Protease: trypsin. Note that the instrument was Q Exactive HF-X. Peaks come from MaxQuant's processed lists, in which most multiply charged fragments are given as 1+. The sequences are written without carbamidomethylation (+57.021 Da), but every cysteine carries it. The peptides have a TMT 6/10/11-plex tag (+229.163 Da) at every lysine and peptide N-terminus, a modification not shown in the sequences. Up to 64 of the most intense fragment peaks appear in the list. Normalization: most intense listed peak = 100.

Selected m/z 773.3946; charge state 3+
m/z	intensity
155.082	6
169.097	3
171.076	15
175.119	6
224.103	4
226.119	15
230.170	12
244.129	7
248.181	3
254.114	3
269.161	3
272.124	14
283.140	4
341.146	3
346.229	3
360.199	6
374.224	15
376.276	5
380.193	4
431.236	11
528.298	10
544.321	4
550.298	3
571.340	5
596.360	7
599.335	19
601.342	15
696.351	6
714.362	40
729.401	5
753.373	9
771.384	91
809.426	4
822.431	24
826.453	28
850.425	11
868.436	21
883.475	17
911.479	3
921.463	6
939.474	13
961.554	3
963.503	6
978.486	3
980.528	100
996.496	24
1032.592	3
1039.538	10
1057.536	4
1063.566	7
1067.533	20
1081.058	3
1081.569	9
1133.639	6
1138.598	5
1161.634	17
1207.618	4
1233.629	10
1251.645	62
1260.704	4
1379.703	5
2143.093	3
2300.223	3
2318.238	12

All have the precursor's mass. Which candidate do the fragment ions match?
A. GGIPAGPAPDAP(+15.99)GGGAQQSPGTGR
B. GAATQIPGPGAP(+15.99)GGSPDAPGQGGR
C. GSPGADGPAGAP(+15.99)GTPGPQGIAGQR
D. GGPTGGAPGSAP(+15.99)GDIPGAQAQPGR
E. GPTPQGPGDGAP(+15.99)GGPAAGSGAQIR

The answer is C, GSPGADGPAGAP(+15.99)GTPGPQGIAGQR.

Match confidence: 0.90
Fragment matches:
- 175.119: y1
- 360.199: y3
- 431.236: y4
- 544.321: y5
- 601.342: y6
- 729.401: y7
- 826.453: y8
- 883.475: y9
- 980.528: y10
- 1081.569: y11
- 1138.598: y12
- 1251.645: y13
- 1379.703: y15
- 374.224: b2
- 528.298: b4
- 599.335: b5
- 714.362: b6
- 771.384: b7
- 868.436: b8
- 939.474: b9
- 996.496: b10
- 1067.533: b11
- 809.426: y8-NH3
- 963.503: y10-NH3
- 1063.566: y11-H2O
- 1233.629: y13-H2O
- 696.351: b6-H2O
- 753.373: b7-H2O
- 850.425: b8-H2O
- 921.463: b9-H2O
- 978.486: b10-H2O
- 346.229: a2
- 571.340: a5
- 911.479: a9
- 1039.538: a11
- 155.082: PG internal
- 169.097: PA internal
- 171.076: P(+15.99)G internal
- 226.119: PQ internal
- 254.114: P(+15.99)GT-H2O internal
- 272.124: P(+15.99)GT internal
- 283.140: GPQ internal
- 341.146: PGAD internal
- 380.193: PGPQ internal
- 550.298: PGPQGI internal
- 230.170: intact tag